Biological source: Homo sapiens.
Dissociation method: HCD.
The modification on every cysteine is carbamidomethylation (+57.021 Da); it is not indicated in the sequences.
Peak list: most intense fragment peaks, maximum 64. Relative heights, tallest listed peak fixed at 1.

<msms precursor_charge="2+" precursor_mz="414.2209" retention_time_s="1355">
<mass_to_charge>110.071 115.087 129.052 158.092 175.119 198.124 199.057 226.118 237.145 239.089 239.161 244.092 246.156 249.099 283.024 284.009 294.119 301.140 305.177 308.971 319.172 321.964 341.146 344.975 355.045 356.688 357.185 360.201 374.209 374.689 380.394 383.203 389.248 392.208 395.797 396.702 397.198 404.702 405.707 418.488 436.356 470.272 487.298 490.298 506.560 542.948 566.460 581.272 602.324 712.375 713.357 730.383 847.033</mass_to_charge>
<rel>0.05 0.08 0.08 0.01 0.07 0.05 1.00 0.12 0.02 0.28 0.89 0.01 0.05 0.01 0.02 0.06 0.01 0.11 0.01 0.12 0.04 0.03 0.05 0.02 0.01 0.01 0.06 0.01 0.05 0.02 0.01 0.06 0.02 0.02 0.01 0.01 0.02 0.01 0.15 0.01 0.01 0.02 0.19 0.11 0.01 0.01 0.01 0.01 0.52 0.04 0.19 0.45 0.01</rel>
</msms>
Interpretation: PQDLQAR
ID confidence: 95%
PTMs: none; Calculated mass: 826.4297 Da; Share of listed intensity explained: 37%; Bond coverage: 5 of 6; Stretches of unproven order: L4-Q5
Peak labels: 175.119 is y1 | 246.156 is y2 | 487.298 is y4 | 602.324 is y5 | 730.383 is y6 | 226.118 is b2 | 341.146 is b3 | 158.092 is y1-NH3 | 357.185 is y3-NH3 | 470.272 is y4-NH3 | 712.375 is y6-H2O | 713.357 is y6-NH3 | 356.688 is y6-H2O(2+) | 198.124 is a2 | 405.707 is precursor-NH3(2+)